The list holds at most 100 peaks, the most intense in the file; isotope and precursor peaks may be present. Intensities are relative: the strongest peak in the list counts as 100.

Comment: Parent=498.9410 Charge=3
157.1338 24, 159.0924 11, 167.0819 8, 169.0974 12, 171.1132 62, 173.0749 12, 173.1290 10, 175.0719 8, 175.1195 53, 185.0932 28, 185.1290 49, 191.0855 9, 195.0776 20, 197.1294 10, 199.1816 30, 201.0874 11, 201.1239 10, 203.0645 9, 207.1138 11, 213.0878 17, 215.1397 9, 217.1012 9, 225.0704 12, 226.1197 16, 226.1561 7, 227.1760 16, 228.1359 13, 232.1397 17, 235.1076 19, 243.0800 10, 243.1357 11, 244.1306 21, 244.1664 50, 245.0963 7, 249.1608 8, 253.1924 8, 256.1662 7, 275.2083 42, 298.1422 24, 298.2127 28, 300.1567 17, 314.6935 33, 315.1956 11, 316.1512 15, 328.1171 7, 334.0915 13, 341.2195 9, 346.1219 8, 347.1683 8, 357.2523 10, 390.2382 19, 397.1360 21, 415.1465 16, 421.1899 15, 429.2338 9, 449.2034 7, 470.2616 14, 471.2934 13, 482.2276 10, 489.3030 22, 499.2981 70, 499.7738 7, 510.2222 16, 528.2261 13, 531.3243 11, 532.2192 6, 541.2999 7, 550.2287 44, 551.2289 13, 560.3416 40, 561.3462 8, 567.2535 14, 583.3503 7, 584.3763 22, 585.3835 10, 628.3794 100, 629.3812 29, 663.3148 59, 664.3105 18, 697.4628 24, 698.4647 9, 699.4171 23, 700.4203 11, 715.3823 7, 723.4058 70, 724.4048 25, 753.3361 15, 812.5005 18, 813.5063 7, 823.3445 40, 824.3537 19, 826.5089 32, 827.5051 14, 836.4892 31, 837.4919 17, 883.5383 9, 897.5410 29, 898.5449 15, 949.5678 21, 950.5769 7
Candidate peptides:
1) ETDSLLIYAVDKK: firm, 99%
Molecular formula: C67H111N15O23
Mass error: +2.3 ppm
Cleavages seen: 8 of 12
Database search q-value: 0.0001
Taxon: Bombyx mori
Identified fragments:
213.0878 b2-H2O
275.2083 y2
328.1171 b3-H2O
346.1219 b3
390.2382 y3
415.1465 b4-H2O
471.2934 y4-H2O
489.3030 y4
528.2261 b5-H2O
560.3416 y5
561.3462 y5 13C
723.4058 y6
724.4048 y6 13C
836.4892 y7
837.4919 y7 13C
949.5678 y8
950.5769 y8 13C
Apparently also in the isolation window: VAEILNLPK, 2+, precursor 498.81. Ions: b2 171.1132, y2 244.1664, b3 300.1567, y3 357.2523, y5 584.3763, y6 697.4628, y7 826.5089, y8 897.5410

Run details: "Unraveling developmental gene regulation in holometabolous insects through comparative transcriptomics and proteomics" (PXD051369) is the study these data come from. The sample was taken from Bombyx mori. Sample details: material: whole animal; time: pupa, day 3 post-pupation; stage: pupa. Digested with trypsin. Instrument and fragmentation method: Orbitrap Exploris 480, HCD.